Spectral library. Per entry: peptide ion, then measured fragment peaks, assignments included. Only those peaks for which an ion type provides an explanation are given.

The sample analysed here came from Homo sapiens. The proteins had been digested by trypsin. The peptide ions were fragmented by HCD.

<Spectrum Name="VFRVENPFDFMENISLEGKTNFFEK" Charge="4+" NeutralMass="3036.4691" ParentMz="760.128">
<mz>120.081 147.113 263.104 360.157 373.204 421.731 552.779 631.360 650.335 728.378 745.402 763.899 785.387 828.421 893.941 967.476 970.502 1024.991 1099.541 1104.551 1299.664</mz>
<rel>25.9 9.6 6.6 17.3 11.5 17.7 8.3 12.5 9.2 8.7 100.0 10.1 8.4 20.1 14.7 15.0 14.3 29.4 12.4 17.6 18.8</rel>
<ion>"imm(F)" "y1" "FD internal" "PFD internal" "b6^2+" "b7^2+" "b9^2+" "b5" "y11^2+" "b6-17" "b6" "y13^2+" "y6" "y14^2+" "y15^2+" "y16^2+" "y8" "y17^2+" "y9" "b9" "y11"</ion>
</Spectrum>
How sure: secure, 99%

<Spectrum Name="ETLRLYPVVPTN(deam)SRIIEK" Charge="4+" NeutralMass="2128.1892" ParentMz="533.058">
<mz>102.056 129.102 130.086 136.076 147.113 169.134 197.129 258.144 296.197 353.533 373.235 482.272 500.286 529.796 579.333 595.357 613.370 677.387 745.456 758.421 776.431 860.484 954.545 961.534 972.553 1058.584</mz>
<rel>9.5 24.0 13.0 83.8 25.8 26.1 35.1 9.2 9.8 8.6 9.9 20.6 8.5 100.0 22.2 28.5 10.2 12.4 8.8 21.5 21.9 9.6 12.1 15.6 18.6 30.9</rel>
<ion>"a1" "y1-18" "y1-17" "imm(Y)" "y1" "PV-28 internal" "PV internal" "y2-18" "PVV internal" "y9^3+" "y6^2+" "b4-18" "b4" "y9^2+" "y10^2+" "b5-18" "b5" "y12^2+" "y6" "b6-18" "b6" "y7" "b8-18" "y8" "b8" "y9"</ion>
</Spectrum>
How sure: secure, 99%